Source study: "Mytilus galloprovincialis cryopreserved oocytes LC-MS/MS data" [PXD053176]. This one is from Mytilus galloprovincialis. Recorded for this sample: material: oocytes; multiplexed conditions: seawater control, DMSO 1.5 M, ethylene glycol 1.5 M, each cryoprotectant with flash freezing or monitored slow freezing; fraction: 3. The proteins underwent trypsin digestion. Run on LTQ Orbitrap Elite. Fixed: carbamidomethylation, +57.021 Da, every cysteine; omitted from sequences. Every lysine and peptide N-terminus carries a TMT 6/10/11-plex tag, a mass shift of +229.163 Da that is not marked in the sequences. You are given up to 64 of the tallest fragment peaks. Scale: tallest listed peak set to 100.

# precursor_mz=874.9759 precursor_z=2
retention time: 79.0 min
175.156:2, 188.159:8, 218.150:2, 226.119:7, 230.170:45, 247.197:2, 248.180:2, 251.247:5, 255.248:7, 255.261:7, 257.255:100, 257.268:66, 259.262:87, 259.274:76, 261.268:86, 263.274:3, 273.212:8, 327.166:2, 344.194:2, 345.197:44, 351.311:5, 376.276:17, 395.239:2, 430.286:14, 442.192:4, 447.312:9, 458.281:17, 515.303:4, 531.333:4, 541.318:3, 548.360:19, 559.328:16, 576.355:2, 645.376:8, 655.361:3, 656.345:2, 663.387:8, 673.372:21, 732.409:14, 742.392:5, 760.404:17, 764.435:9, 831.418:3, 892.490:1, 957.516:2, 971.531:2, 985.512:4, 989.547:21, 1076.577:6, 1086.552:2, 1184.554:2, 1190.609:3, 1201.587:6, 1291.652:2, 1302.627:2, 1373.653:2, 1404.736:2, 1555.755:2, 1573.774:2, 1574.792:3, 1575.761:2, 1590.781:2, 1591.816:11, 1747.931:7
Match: DLTNSPQTDTAK
Confidence: high, 99%
PTMs: only the fixed ones | Molecular formula: C68[13C]8H127N17[15N]2O27 | Calculated mass: 1747.9358 Da | Explained intensity: 39% | Organism: Mytilus galloprovincialis | Residues the ladder does not order: none
Annotated peaks:
230.170 tag ion
327.166 internal-PQT
345.197 b1
376.276 y1
430.286 a2
442.192 internal-PQTD
447.312 y2
458.281 b2
531.333 a3
541.318 b3-H2O
548.360 y3
559.328 b3
645.376 y4-H2O
655.361 b4-H2O
656.345 b4-NH3
663.387 y4
673.372 b4
732.409 a5
742.392 b5-H2O
760.404 b5
764.435 y5
892.490 y6
957.516 a7
971.531 y7-H2O
985.512 b7
989.547 y7
1076.577 y8
1086.552 b8
1184.554 b9-NH3
1190.609 y9
1201.587 b9
1302.627 b10